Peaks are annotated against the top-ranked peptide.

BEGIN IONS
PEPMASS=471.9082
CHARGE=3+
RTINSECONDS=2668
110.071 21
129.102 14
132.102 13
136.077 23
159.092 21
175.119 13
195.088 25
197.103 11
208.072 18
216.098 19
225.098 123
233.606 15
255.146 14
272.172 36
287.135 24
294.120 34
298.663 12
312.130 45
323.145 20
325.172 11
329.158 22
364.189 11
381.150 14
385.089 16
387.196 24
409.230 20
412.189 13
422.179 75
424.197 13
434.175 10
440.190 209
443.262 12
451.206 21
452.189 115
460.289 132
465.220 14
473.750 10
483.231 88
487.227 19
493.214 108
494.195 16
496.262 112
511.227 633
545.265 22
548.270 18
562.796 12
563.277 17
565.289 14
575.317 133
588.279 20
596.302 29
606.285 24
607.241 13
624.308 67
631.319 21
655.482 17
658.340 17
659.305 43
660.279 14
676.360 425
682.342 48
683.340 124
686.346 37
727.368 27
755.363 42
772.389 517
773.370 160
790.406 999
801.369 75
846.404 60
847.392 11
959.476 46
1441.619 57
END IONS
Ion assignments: 790.406 is y7 | 511.227 is b5 | 772.389 is y7-H2O | 676.360 is y6 | 440.190 is b4 | 575.317 is y5 | 460.289 is y4 | 225.098 is b2 | 493.214 is b5-H2O | 483.231 is a5 | 422.179 is b4-H2O | 624.308 is b6 | 312.130 is b3 | 294.120 is b3-H2O | 287.135 is int(SQA) | 387.196 is y7-NH3 2+ | 110.071 is immonium H | 487.227 is int(NTDR) | 216.098 is int(SQ) | 494.195 is b5-NH3 | 132.102 is y1 | 424.197 is int(HSQA) | 443.262 is y4-NH3 | 197.103 is a2
Proposed sequence: SHSQAINTDRTAL - 99%
Modifications: none | Theoretical neutral mass: 1412.7008 Da | Error: +1.4 ppm | Explained intensity: 71% | Cleavages seen: 9 of 12 | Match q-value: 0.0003 | Measured neutral mass: 1412.703 Da | Termini: one end was not made by the enzyme

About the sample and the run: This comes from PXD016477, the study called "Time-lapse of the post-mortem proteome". Organism(s): Mus musculus. Sample details: strain: CBB6F1; material: mandible (dentary); genotype: wild type; treatment: post-mortem at 21 °C; time: 24 h post-mortem. Enzyme: trypsin. Measurements were performed with Q Exactive as the instrument.